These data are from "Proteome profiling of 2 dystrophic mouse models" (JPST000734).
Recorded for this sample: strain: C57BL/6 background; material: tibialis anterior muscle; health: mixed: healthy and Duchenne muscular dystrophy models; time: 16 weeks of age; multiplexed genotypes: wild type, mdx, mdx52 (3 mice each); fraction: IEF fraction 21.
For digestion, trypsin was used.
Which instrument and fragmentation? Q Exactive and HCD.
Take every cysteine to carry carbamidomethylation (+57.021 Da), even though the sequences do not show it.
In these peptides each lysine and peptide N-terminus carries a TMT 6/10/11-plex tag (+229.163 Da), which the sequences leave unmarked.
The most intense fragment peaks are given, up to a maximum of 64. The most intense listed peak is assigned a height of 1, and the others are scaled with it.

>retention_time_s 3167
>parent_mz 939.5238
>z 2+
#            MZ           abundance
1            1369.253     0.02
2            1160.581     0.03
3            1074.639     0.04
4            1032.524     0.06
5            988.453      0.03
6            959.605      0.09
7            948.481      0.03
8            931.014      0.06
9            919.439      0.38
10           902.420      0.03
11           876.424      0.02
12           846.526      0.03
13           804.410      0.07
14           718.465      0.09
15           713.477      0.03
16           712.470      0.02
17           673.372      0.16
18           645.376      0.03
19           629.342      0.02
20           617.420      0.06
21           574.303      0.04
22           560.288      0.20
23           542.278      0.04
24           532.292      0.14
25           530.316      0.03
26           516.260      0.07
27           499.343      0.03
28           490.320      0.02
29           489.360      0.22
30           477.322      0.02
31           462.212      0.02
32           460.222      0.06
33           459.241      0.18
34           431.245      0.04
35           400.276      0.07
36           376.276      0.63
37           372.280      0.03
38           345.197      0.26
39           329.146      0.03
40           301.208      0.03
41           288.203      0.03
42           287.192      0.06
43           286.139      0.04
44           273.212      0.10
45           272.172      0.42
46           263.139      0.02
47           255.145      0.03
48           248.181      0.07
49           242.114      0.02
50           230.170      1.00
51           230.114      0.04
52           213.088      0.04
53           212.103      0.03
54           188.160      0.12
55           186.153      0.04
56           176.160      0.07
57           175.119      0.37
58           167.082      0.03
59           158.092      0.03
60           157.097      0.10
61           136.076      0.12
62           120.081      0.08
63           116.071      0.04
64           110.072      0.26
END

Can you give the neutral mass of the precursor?
1877.033 Da, found by subtracting 1.00728 from the m/z and multiplying the difference by 2.

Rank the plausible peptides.
DNTIMDLQTQLK
Probability correct: 0.99

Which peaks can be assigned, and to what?
- 212.103: QT-H2O internal
- 230.114: QT internal
- 230.170: cleaved tag
- 345.197: b(1)
- 376.276: y(1)
- 431.245: a(2)
- 459.241: b(2)
- 460.222: NTIM internal
- 489.360: y(2)
- 532.292: a(3)
- 542.278: b(3)-H2O
- 560.288: b(3)
- 617.420: y(3)
- 645.376: a(4)
- 673.372: b(4)
- 718.465: y(4)
- 804.410: b(5)
- 846.526: y(5)
- 902.420: b(6)-NH3
- 919.439: b(6)
- 931.014: p-NH3²⁺
- 959.605: y(6)
- 1032.524: b(7)
- 1074.639: y(7)
- 1160.581: b(8)

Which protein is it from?
ELKS/Rab6-interacting/CAST family member 1 (Erc1, Q99MI1), residues 148 to 159.